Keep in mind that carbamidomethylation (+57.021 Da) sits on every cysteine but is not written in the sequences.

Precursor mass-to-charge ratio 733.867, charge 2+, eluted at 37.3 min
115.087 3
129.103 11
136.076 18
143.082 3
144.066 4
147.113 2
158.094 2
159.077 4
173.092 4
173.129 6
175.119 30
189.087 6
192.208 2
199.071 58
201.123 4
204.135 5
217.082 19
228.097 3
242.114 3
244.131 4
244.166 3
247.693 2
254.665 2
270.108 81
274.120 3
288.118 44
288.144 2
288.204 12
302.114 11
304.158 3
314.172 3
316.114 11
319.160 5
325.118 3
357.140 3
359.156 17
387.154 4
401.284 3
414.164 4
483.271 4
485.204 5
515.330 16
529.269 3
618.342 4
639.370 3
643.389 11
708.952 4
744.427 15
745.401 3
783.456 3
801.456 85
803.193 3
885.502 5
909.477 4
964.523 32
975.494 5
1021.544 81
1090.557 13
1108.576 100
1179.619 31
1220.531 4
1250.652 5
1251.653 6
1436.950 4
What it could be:
* DTAASGYGTQNIRL (prob. 0.99)
Modified residues: none; Elemental formula: C61H99N19O23; Calculated monoisotopic mass: 1465.7161 Da; Explained intensity: 78%; Protein's organism: Homo sapiens; Precursor neutral mass: 1465.719 Da; Stretches of unproven order: D1-T2, G8-T9, R13-L14
Interpreted peaks: 288.204 y2, 401.284 y3, 515.330 y4, 643.389 y5, 801.456 y7, 964.523 y8, 1021.544 y9, 1108.576 y10, 1179.619 y11, 1250.652 y12, 217.082 b2, 288.118 b3, 359.156 b4, 783.456 y7-H2O, 1090.557 y10-H2O, 199.071 b2-H2O, 270.108 b3-H2O, 485.204 b6-H2O, 189.087 a2, 115.087 internal-AA-CO, 143.082 internal-AA, 159.077 internal-AS, 173.092 internal-TA, 244.131 internal-TAA, 136.076 imm(Y), 1251.653 y12 isotope

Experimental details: The analysed material came from Homo sapiens. Fragmentation used: HCD.